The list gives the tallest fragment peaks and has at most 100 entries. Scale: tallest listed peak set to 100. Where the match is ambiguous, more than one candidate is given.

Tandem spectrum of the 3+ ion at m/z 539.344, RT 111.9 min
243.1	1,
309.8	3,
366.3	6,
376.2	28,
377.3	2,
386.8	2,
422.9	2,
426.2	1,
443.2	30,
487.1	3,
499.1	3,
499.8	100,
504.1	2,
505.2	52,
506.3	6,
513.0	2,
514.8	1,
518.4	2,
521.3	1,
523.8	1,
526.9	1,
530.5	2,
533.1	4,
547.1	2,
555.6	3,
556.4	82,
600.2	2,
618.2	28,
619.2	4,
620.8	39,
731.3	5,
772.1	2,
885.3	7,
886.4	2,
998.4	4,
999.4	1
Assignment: (tmt)-LGFPQILLEK(tmt) [99%]
Modifications: a TMT 6/10/11-plex tag on the N-terminus and a TMT 6/10/11-plex tag on K10; Molecular formula: C72[13C]8H132N14[15N]2O18; Monoisotopic mass: 1615.0115 Da; Backbone bonds with an ion: 5 of 9; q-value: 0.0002; Protein's organism: Mus musculus; Precursor neutral mass: 1615.010 Da; Residues whose order the peaks leave open: L1-Q5
Annotated peaks:
- y1+ +K(tmt), 376.2
- y2+ +E, 505.2
- y3+ +L, 618.2
- y3++, 309.8
- y4+ +L, 731.3
- y4++, 366.3
- b5++, 386.8
- b6+ +I, 885.3
- b6++, 443.2
- b7+ +L, 998.4
- b7++, 499.8
- b8++ +L, 556.4
- b9++ +E, 620.8
- y1+ M+1, 377.3
- y2+ M+1, 506.3
- y3+ M+1, 619.2
- b6+ M+1, 886.4
- b7+ M+1, 999.4

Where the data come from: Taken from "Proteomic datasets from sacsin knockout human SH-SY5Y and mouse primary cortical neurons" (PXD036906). Organism of origin: Mus musculus. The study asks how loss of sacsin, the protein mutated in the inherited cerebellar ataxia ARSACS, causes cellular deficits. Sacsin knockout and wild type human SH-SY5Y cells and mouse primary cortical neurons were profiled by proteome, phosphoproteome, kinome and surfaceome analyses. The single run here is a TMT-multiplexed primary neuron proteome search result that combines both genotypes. The sample was digested using trypsin. Fragmentation mode: CID. The fragment scans are low resolution (about ±0.5 m/z).